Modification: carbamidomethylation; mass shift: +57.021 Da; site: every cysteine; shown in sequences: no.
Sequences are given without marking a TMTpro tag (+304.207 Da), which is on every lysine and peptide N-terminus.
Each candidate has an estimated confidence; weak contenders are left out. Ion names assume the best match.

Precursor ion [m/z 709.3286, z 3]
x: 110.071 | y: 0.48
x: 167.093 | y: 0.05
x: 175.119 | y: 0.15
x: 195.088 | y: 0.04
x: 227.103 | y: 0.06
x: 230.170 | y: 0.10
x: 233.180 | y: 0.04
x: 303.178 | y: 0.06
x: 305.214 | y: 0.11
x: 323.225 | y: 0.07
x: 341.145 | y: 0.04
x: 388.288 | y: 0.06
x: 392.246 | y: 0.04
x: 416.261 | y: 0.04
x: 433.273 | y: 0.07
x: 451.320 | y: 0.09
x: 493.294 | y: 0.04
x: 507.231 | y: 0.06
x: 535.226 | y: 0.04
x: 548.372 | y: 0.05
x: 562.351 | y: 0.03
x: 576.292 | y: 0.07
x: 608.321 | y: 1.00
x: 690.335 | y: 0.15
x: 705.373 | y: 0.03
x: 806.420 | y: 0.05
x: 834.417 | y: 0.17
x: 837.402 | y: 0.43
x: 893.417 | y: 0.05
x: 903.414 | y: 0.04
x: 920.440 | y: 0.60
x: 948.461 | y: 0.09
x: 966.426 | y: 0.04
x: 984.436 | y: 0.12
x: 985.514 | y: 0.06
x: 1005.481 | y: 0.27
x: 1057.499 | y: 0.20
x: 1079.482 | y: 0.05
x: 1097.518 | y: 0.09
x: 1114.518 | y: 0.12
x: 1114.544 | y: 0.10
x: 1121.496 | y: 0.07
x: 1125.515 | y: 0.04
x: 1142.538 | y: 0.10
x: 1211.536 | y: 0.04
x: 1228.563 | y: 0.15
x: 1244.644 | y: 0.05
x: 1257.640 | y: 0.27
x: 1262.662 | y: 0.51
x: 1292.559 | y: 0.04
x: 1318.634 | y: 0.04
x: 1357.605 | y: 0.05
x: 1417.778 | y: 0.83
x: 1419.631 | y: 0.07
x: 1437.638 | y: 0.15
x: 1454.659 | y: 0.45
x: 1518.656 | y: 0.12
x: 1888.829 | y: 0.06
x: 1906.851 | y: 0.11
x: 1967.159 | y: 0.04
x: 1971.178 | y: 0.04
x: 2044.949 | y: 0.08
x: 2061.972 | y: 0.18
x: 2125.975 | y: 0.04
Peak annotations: 175.119 y1 +R, 303.178 y2 +Q, 416.261 y3 +I, 576.292 y4 +C, 690.335 y5 +N, 837.402 y6 +F, 984.436 y7 +M(+15.99), 1121.496 y8 +H, 1292.559 y10 +NG, 1518.656 y12 +PE, 392.246 b1 +S, 493.294 b2 +T, 608.321 b3 +D, 705.373 b4 +P, 834.417 b5 +E, 948.461 b6 +N, 1005.481 b7 +G, 1142.538 b8 +H, 920.440 y7-CH4SO, 1057.499 y8-CH4SO, 1114.518 y9-CH4SO, 1228.563 y10-CH4SO, 1357.605 y11-CH4SO, 1454.659 y12-CH4SO, 1125.515 b8-NH3, 806.420 a5, 1114.544 a8, 2125.975 prec, 167.093 internal GH-CO, 195.088 internal GH, 227.103 internal PE, 341.145 internal PEN, 535.226 internal PENGH, 110.071 imm(H), 305.214 tag ion
Ranked matches:
  STDPENGHM(+15.99)FNCIQR | 0.99
Modified residues: oxidation on M9; Calculated mass: 2124.9642 Da; Matched intensity: 63%; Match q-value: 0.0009; Protein match: Microsomal glutathione S-transferase 3 (Mgst3, D4ADS4); Position in protein: 114-128; Protein's organism: Rattus norvegicus; Precursor neutral mass: 2124.964 Da; Termini: one end was not made by the enzyme; Order taken from the database: none

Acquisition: This one is from Rattus norvegicus. Conditions of this sample: material: hippocampus; time: young adult (8 weeks old at start); tmt mix: ethanol gavage and water gavage rats; fraction: 17. Protease for the digest: trypsin. Spectra were acquired on Q Exactive HF.